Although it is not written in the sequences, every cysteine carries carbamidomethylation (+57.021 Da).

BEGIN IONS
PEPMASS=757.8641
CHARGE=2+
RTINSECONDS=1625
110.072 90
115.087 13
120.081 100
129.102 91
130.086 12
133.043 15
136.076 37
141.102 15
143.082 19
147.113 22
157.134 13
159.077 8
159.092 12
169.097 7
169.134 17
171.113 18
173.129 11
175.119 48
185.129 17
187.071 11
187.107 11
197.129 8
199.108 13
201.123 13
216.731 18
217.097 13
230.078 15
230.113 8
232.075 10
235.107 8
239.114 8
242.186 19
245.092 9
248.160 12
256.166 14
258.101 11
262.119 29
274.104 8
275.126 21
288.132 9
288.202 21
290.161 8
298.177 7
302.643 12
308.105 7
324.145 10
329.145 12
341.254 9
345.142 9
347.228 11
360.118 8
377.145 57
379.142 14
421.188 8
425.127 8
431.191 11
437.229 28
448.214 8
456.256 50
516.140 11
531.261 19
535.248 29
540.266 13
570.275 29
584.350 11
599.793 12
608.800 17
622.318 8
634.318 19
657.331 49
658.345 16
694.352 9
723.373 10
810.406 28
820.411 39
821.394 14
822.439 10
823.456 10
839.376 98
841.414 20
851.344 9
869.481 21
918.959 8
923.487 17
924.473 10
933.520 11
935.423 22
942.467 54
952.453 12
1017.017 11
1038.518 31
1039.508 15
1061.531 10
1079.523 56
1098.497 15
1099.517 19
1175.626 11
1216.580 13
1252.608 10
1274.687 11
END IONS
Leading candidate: ALACFLPGDSGHNR (secure)
PTMs: only the fixed ones; Molecular formula: C64H99N21O20S; Calculated mass: 1513.7096 Da; Explained intensity: 24%; Bond coverage: 6 of 13; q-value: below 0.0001; Source protein: 28S ribosomal protein S9 mitochondrial (A0A068Y2Q8); Residues whose order the peaks leave open: A1-L2, C4-F5, P7-D9, S10-N13
Assignments:
- 110.072: immonium H
- 120.081: immonium F
- 133.043: immonium C(cam)
- 157.134: a2
- 175.119: y1
- 185.129: b2
- 256.166: b3
- 379.142: internal-ACF
- 421.188: internal-CFL
- 570.275: y5
- 658.345: b6-H2O
- 839.376: y8
- 952.453: y9
Likely interfering peptide: AASDAYNWVSSGER [z=2] - b2 143.082, b3 230.113, b4 345.142, y4 448.214, y5 535.248, y6 634.318

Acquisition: organism=Echinococcus multilocularis. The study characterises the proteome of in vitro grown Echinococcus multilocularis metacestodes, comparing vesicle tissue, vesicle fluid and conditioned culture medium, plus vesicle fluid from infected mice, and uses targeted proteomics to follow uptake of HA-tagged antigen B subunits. The sample: material: metacestode vesicle tissue; method: nanoLC C18, Q Exactive, data-dependent label-free. The protein sample was treated with trypsin for digestion. Which fragmentation method? HCD.